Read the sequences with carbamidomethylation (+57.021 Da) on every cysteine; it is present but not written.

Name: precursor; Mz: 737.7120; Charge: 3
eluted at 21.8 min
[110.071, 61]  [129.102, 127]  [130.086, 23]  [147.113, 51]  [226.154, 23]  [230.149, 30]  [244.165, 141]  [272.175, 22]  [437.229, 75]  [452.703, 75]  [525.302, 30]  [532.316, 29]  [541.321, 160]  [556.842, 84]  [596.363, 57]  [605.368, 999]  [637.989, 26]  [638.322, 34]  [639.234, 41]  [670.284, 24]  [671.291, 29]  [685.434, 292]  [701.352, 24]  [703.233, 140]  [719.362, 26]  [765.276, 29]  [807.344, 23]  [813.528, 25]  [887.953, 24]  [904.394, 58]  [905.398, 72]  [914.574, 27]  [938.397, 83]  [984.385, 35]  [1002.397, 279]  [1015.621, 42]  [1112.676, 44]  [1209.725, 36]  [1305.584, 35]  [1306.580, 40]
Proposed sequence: WLHSM(ox)TDDPPTTKPLTARK (confident, 99%)
Mass error: -0.6 ppm
Bonds covered: 10 of 18
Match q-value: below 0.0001
What each peak is: y11(2+) = 605.37; y6 = 685.43; b8 = 1002.40; y1-H2O = 129.10; y10(2+) = 556.84; b8-CH4SO = 938.40; b3 = 437.23; imm H = 110.07; y11-H2O(2+) = 596.36; y1 = 147.11; y10 = 1112.68; y9 = 1015.62; y11 = 1209.73; b8-H2O = 984.39; y17(3+) iso1 = 638.32; internal PPTTK = 525.30; internal TK = 230.15; b5 = 671.29; y8 = 914.57; y17(3+) = 637.99; y7 = 813.53; y16(2+) = 887.95; y1-NH3 = 130.09; internal KP = 226.15; a2 = 272.18

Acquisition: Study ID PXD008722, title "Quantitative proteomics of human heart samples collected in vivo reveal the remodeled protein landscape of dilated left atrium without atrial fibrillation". The sample is from Homo sapiens. The sample was digested using trypsin. The measurements used Q Exactive as the mass spectrometer and HCD for fragmentation.